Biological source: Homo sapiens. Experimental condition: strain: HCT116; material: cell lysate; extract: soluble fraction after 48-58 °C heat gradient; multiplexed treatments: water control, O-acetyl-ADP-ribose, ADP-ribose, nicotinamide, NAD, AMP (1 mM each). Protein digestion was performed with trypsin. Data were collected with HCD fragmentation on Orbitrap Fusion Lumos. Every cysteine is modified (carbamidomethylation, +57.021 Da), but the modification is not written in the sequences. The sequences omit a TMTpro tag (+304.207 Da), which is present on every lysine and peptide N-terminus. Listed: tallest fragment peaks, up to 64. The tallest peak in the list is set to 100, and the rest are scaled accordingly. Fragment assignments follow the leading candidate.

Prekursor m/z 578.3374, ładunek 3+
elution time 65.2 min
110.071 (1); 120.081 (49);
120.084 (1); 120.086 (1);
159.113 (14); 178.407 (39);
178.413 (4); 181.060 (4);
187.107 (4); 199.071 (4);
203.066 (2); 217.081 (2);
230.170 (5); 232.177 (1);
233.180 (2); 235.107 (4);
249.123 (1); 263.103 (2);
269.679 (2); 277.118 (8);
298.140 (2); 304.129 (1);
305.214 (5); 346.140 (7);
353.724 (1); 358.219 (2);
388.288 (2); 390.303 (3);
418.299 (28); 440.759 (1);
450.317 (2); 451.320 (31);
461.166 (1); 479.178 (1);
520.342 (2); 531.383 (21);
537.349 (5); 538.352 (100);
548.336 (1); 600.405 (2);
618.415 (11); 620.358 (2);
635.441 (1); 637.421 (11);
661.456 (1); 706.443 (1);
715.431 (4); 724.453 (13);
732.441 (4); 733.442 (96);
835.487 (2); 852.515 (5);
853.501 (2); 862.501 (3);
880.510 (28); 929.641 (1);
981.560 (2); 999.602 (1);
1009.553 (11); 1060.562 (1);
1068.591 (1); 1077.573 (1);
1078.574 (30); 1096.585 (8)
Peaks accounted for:
120.081 immonium F
159.113 internal SV-28
187.107 internal SV
199.071 internal ES-18
203.066 internal SD
217.081 internal ES
235.107 internal DF-28
249.123 internal FE-28
263.103 internal DF
269.679 y2^2+
277.118 internal FE
305.214 whole tag
353.724 y4-18^2+
390.303 a1
418.299 b1
451.320 y1
479.178 internal SDFE
520.342 y2-18
531.383 b2
538.352 y2
600.405 b3-18
618.415 b3
637.421 y3
706.443 y4-18
715.431 b4-18
724.453 y4
733.442 b4
835.487 y5-18
852.515 a5
853.501 y5
862.501 b5-18
880.510 b5
981.560 a6
1009.553 b6
1068.591 a7
1078.574 b7-18
1096.585 b7
Peptide candidates:
1. IISDFESVSK (0.99)
Intensity explained: 84%
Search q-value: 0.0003
Source protein: Endoplasmic reticulum aminopeptidase 1 (ERAP1, Q9NZ08)
Protein's organism: Homo sapiens
Termini: one end was not made by the enzyme